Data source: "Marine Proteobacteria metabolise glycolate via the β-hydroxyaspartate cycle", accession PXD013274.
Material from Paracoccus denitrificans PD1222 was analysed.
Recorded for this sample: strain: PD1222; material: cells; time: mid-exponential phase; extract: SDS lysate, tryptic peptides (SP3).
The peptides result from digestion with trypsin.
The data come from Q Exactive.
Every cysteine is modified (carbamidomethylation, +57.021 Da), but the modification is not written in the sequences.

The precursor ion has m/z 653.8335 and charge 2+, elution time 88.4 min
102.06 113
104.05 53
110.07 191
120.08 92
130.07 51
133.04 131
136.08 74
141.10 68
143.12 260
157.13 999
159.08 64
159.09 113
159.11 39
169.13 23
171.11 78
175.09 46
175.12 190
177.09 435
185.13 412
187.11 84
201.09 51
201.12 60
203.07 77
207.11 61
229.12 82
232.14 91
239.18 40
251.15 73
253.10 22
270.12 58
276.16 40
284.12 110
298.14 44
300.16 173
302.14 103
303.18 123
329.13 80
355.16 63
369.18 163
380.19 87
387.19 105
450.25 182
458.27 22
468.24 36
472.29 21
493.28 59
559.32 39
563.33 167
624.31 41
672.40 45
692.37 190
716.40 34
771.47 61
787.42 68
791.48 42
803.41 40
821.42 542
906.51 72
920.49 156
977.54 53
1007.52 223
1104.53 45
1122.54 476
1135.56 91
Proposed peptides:
* AIDSVEELFAGR | 99%
Mass error: -3.1 ppm
Intensity explained: 64%
Bonds covered: 10 of 11
Protein: Glucokinase (Pden_2680, A1B5H3)
Precursor neutral mass: 1305.652 Da
Order not fixed by the main ion series: A1-I2
Annotation:
- 175.12: y1 +R
- 232.14: y2 +G
- 303.18: y3 +A
- 450.25: y4 +F
- 563.33: y5 +L
- 692.37: y6 +E
- 821.42: y7 +E
- 920.49: y8 +V
- 1007.52: y9 +S
- 1122.54: y10 +D
- 185.13: b2 +AI
- 300.16: b3 +D
- 387.19: b4 +S
- 803.41: y7-H2O
- 1104.53: y10-H2O
- 369.18: b4-H2O
- 468.24: b5-H2O
- 157.13: a2
- 159.11: SV-CO internal
- 187.11: SV internal
- 201.12: ID-CO internal
- 203.07: DS internal
- 229.12: ID internal
- 284.12: DSV-H2O internal
- 302.14: DSV internal
- 102.06: immonium E
- 120.08: immonium F